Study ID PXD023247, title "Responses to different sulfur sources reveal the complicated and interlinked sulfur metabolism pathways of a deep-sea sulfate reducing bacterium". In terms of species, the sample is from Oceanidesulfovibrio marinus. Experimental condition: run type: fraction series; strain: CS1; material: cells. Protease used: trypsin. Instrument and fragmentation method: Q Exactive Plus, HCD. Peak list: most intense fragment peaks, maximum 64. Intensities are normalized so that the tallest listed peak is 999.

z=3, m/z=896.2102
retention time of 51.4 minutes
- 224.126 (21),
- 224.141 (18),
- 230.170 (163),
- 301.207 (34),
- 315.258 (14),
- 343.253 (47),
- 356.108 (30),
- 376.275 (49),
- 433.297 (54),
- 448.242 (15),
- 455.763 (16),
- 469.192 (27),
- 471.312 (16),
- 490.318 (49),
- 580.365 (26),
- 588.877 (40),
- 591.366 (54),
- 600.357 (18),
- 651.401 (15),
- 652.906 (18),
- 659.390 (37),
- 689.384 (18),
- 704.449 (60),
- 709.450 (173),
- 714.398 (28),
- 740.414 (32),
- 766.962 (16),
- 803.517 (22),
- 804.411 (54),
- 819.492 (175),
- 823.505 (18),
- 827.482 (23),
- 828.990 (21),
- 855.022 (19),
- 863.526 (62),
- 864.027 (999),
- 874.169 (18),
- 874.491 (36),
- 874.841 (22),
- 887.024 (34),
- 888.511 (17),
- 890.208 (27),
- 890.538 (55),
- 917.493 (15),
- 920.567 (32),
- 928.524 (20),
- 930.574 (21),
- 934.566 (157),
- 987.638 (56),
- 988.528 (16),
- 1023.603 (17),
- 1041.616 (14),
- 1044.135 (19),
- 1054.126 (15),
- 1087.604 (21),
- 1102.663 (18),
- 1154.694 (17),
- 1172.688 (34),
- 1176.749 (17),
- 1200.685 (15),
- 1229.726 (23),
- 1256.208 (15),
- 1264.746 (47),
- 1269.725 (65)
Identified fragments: 819.492 y6+, 709.450 y9++, 230.170 whole tag, 934.566 b13++, 1269.725 b10+, 890.538 precursor-NH3+++, 433.297 y2+, 376.275 y1+, 343.253 b1+, 588.877 y7++, 1172.688 y18++, 714.398 b5+, 890.208 precursor-H2O+++, 580.365 y3+, 827.482 b6+, 930.574 y13++, 928.524 b7+, 1044.135 y15++, 600.357 b4+, 652.906 y8++, 823.505 y11++, 1154.694 b9+, 1023.603 b8-H2O+, 1176.749 y7+, 471.312 b3+, 766.962 y10++, 1054.126 b16++, 651.401 y4+, 315.258 a1+, 1041.616 b8+
Candidate sequences:
#1 (+229.16)-LGAENITLIDIQK(+229.16)PAAFGK(+229.16)	99%
Mods: a TMT 6/10/11-plex tag on the N-terminus, a TMT 6/10/11-plex tag on K13 and a TMT 6/10/11-plex tag on K19
Calculated mass: 2685.6038 Da
Mass error: +1.9 ppm
Explained intensity: 41%
Bonds covered: 16 of 18
Neutral mass: 2685.609 Da
Stretches of unproven order: G2-A3, P14-A15
Probably co-isolated: (+229.16)-AM(+15.99)LQDIAVLTGGK(+229.16)/2 at m/z 896.03, with 448.242 b2+, 490.318 y3+, 591.366 y4+, 689.384 b4+, 704.449 y5+, 803.517 y6+, 804.411 b5+, 917.493 b6+, 987.638 y8+, 988.528 b7+, 1087.604 b8+, 1102.663 y9+, 1200.685 b9+